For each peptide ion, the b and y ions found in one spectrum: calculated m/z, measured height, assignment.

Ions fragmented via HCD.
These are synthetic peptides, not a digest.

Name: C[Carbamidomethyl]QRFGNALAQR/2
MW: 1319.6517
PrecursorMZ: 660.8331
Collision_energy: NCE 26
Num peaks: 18
175.119 999 y1
289.096 240 b2
303.178 100 y2
374.215 290 y3
417.687 90 b7++
445.198 340 b3
487.299 110 y4
509.748 120 b9++
516.789 170 y9++
558.336 160 y5
573.777 130 b10++
729.400 470 y7
763.330 80 b6
834.368 290 b7
876.469 849 y8
947.452 649 b8
1018.489 539 b9
1146.547 849 b10

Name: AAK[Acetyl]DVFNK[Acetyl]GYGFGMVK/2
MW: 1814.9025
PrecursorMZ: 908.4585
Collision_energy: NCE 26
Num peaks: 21
143.081 60 b2
147.113 310 y1
246.181 250 y2
313.187 959 b3
377.222 140 y3
428.214 929 b4
434.243 490 y4
527.282 490 b5
581.312 130 y5
638.333 689 y6
674.351 190 b6
788.394 60 b7
801.396 210 y7
858.418 999 y8
958.499 180 b8
1028.523 330 y9
1142.566 529 y10
1178.584 60 b10
1289.635 729 y11
1388.703 110 y12
1503.730 180 y13

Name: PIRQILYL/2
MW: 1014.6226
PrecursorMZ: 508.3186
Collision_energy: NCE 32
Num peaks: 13
132.102 170 y1
248.156 80 b4++
295.165 340 y2
304.698 280 b5++
361.240 150 b6++
367.245 50 b3
495.304 150 b4
608.388 539 b5
649.392 40 y5
721.472 999 b6
805.493 70 y6
884.535 230 b7
918.577 50 y7

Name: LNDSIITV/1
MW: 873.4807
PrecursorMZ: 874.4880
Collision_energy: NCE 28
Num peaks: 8
219.134 75 y2
228.134 187 b2
332.218 62 y3
343.161 475 b3
430.193 999 b4
543.277 974 b5
656.361 212 b6
757.409 125 b7

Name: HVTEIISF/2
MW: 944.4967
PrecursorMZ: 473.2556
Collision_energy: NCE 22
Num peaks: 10
166.086 799 y1
237.135 90 b2
253.118 999 y2
347.200 100 b6++
366.202 50 y3
390.716 150 b7++
467.225 120 b4
580.309 669 b5
693.393 899 b6
780.425 320 b7

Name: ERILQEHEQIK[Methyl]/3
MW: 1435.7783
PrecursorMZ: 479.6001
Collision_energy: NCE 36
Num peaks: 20
161.128 629 y1
274.213 300 y2
286.151 320 b2
334.690 490 y5++
399.235 320 b3
402.271 430 y3
453.743 430 b7++
512.319 659 b4
518.265 410 b8++
519.783 80 y8++
531.314 999 y4
576.325 40 y9++
582.294 240 b9++
640.378 599 b5
668.373 490 y5
769.420 779 b6
797.415 230 y6
906.479 80 b7
925.474 70 y7
1035.522 30 b8

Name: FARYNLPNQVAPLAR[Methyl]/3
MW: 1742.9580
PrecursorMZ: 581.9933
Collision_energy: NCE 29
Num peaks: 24
189.135 50 y1
235.658 170 y4++
260.172 10 y2
271.176 30 y5++
373.256 40 y3
383.206 40 b6++
431.732 80 b7++
470.309 649 y4
488.754 110 b8++
490.288 140 y9++
541.346 999 y5
552.783 330 b9++
602.317 90 b10++
640.414 490 y6
652.320 150 b5
763.434 30 y13++
765.404 799 b6
768.473 150 y7
882.516 90 y8
976.500 170 b8
979.568 50 y9
1104.558 140 b9
1203.627 30 b10
1274.664 10 b11

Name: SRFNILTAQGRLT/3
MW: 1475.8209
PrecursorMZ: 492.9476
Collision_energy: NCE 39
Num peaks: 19
120.066 40 y1
233.150 30 y2
244.140 70 b2
253.130 30 b4++
287.669 30 y5++
309.672 10 b5++
389.251 20 y3
391.209 50 b3
416.737 20 b7++
446.272 340 y4
505.252 999 b4
574.331 400 y5
617.351 30 y11++
618.336 669 b5
645.368 400 y6
731.420 120 b6
746.416 599 y7
832.468 20 b7
859.500 50 y8

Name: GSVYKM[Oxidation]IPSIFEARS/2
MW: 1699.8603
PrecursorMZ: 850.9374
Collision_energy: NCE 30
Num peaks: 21
244.129 110 b3
333.188 100 y3
407.193 80 b4
453.738 10 y8++
462.231 30 y4
535.287 50 b5
609.299 60 y5
647.845 140 y11++
682.323 120 b6
684.847 10 b12++
722.383 20 y6
729.376 80 y12++
778.911 10 y13++
795.407 140 b7
809.415 30 y7
822.427 30 y14++
906.468 999 y8
1019.552 250 y9
1166.587 260 y10
1294.682 90 y11
1457.746 40 y12

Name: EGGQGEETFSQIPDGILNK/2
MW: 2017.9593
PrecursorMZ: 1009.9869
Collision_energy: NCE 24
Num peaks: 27
147.113 20 y1
261.156 90 y2
372.151 50 b4
374.240 140 y3
429.173 20 b5
487.324 10 y4
544.345 90 y5
558.215 30 b6
659.372 20 y6
687.258 40 b7
756.425 999 y7
788.306 30 b8
869.509 140 y8
888.444 10 y16++
916.955 20 y17++
935.374 50 b9
997.568 50 y9
1022.406 20 b10
1084.600 180 y10
1150.465 60 b11
1231.668 90 y11
1263.549 190 b12
1332.716 90 y12
1461.758 60 y13
1590.801 20 y14
1645.734 20 b16
1647.822 40 y15

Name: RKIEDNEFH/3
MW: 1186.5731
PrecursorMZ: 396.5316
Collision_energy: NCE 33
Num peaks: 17
156.077 999 y1
199.647 40 b3++
264.169 20 b4++
285.203 220 b2
303.145 260 y2
321.682 40 b5++
378.704 30 b6++
398.287 70 b3
432.188 80 y3
443.225 20 b7++
527.330 150 b4
546.231 70 y4
642.357 110 b5
661.258 70 y5
756.400 50 b6
790.300 20 y6
885.442 90 b7